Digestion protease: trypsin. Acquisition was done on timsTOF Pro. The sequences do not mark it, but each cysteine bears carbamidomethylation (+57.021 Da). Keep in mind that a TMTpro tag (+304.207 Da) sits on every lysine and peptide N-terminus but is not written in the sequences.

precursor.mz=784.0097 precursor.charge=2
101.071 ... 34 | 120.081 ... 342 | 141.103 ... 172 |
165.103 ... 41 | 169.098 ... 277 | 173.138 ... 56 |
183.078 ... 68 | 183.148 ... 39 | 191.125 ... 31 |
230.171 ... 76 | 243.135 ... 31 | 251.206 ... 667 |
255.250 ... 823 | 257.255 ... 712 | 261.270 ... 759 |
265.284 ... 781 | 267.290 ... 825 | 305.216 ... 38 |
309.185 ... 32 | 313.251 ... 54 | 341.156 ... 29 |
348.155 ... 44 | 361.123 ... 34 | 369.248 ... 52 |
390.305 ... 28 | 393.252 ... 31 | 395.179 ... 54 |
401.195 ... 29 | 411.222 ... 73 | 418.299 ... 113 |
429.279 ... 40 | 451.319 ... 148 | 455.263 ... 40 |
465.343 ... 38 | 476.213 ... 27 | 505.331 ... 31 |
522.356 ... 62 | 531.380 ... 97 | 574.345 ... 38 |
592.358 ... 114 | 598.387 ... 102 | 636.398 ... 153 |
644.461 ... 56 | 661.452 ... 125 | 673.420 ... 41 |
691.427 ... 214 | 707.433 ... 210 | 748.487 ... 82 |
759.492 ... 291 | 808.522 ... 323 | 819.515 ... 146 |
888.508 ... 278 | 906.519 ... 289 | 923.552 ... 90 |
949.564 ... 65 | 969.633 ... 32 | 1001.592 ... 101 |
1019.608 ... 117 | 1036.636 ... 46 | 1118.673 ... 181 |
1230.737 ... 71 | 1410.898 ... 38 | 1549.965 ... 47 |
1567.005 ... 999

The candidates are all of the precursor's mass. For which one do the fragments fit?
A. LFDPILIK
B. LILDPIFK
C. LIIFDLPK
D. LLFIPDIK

B, LILDPIFK. Matching the b and y ions to the spectrum gives 2 for A, 10 for B, 7 for C and 4 for D.

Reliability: very high, 99%
Labelled peaks:
- 120.081: imm F
- 305.216: tag ion
- 390.305: a1
- 418.299: b1
- 451.319: y1
- 531.380: b2
- 598.387: y2
- 644.461: b3
- 759.492: b4
- 808.522: y4
- 906.519: y5-NH3
- 923.552: y5
- 969.633: b6
- 1019.608: y6-NH3
- 1036.636: y6
- 1567.005: precursor